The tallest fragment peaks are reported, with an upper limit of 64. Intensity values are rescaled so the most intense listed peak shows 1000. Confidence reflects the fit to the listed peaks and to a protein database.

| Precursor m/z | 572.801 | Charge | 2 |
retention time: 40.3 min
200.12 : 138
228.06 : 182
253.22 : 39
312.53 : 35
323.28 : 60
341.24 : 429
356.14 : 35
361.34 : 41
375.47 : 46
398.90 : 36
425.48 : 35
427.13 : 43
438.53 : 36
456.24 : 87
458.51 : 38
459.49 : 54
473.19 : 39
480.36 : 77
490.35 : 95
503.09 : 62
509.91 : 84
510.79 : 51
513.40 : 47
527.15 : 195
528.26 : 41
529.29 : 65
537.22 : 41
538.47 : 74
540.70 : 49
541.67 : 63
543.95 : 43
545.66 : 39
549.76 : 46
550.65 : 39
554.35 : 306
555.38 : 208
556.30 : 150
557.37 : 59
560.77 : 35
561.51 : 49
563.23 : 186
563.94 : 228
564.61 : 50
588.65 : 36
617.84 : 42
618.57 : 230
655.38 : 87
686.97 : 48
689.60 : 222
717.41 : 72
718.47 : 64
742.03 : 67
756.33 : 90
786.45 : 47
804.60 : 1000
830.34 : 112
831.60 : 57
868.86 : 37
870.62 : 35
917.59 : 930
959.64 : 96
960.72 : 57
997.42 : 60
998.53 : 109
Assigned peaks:
200.12  a2
228.06  b2
323.28  b3-H2O
341.24  b3
375.47  y3
456.24  b4
490.35  y4
527.15  b5
528.26  b5 iso1
561.51  y5
563.94  precursor-H2O 2+
618.57  y6
655.38  b7
689.60  y7
786.45  y8-H2O
804.60  y8
917.59  y9
Putative peptide: NLIDAGADSLR
P(correct): 99%
Modified residues: none | Calculated mass: 1143.5884 Da | Matched intensity: 56% | Cleavages seen: 7 of 10 | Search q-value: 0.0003

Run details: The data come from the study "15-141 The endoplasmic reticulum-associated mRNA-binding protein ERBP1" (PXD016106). The analysed material came from Trypanosoma brucei. The sample: material: bloodstream-form cells, affinity-purified protein complexes; extract: tandem affinity purification eluate. Enzyme used for proteolysis: trypsin. Precursors were fragmented using CID; instrument: LTQ Orbitrap. Fragment masses are of low resolution, good to about 0.5 m/z.